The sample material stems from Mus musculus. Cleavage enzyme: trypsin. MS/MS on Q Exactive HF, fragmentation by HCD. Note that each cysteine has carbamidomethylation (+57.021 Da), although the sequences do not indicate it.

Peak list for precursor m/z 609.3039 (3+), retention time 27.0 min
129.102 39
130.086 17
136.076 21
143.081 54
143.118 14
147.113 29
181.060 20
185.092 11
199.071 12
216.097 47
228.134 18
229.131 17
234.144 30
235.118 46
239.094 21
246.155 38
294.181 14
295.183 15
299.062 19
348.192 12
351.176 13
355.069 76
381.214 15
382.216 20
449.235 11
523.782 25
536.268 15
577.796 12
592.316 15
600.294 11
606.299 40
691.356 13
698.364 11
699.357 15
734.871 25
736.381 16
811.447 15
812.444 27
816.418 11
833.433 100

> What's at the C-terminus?
K = lysine.

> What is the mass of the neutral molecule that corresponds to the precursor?
From (m/z − 1.00728) × 3 we get 1824.890 Da.

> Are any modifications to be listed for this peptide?
None.

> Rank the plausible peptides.
AASQSGLGPSHPSLSTNSK 99%

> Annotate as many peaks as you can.
147.113 = y1; 234.144 = y2; 449.235 = y4; 536.268 = y5; 736.381 = y7; 833.433 = y8; 577.796 = y11++; 606.299 = y12++; 691.356 = y14++; 734.871 = y15++; 143.081 = b2; 129.102 = y1-H2O; 130.086 = y1-NH3; 228.134 = internal GLG; 600.294 = internal PSLSTN

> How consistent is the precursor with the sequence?
Calculation gives m/z 609.3061, hence an error of -3.7 ppm.